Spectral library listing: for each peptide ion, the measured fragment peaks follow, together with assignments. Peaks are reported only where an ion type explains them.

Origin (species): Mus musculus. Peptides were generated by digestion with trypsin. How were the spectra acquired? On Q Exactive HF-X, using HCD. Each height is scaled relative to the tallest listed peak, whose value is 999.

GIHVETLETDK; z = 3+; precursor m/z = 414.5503
86.097	999	Imm-L/I
102.056	178	Imm-E
110.072	631	Imm-H
129.102	525	y1-H2O
130.087	282	y1-NH3
143.118	78	a2
147.113	426	y1
173.091	63	y3-H2O²⁺
187.144	85	internal-TL-CO
215.139	131	internal-TL
217.082	55	internal-TD
243.134	97	internal-LE
262.140	118	y2
308.171	125	b3
363.187	164	y3
407.240	106	b4
474.219	184	y4-H2O
492.231	223	y4
527.256	120	y9-H2O²⁺
536.274	104	b5
619.322	113	b6-H2O
637.341	131	b6
Match confidence: high, 99%

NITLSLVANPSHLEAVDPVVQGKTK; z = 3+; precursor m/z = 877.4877
200.139	999	a2
215.139	92	internal-IT
228.134	534	b2
311.171	422	b3-H2O
329.181	267	b3
424.255	186	b4-H2O
433.276	111	y4
511.288	105	b5-H2O
561.339	128	y5
660.411	132	y6
852.966	290	y16²⁺
856.540	745	y8
936.487	143	b18²⁺
945.511	288	y18²⁺
946.010	382	y18²⁺ M+1
971.556	199	y9
995.041	432	y19²⁺
1051.586	236	y20²⁺
1070.634	108	y10
1095.102	597	y21²⁺
1141.654	160	y11
1151.657	234	y22²⁺
1202.172	537	y23²⁺
1270.694	180	y12
1383.799	119	y13
1704.934	123	y16
Match confidence: high, 99%

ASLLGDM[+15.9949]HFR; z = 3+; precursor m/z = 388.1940
86.097	999	Imm-L/I
110.071	54	Imm-H
120.081	261	Imm-F
131.081	216	a2
159.076	154	b2
175.118	206	y1
254.150	111	b3-H2O
271.644	91	y4-CH4SO²⁺
303.645	137	y4²⁺
322.187	172	y2
361.157	75	y5²⁺
414.211	203	y7-CH4SO²⁺
446.210	360	y7²⁺
459.244	117	y3
542.280	170	y4-CH4SO
606.283	124	y4
714.332	320	y6-CH4SO
721.299	95	y5
778.327	277	y6
827.410	93	y7-CH4SO
891.413	67	y7
Match confidence: high, 99%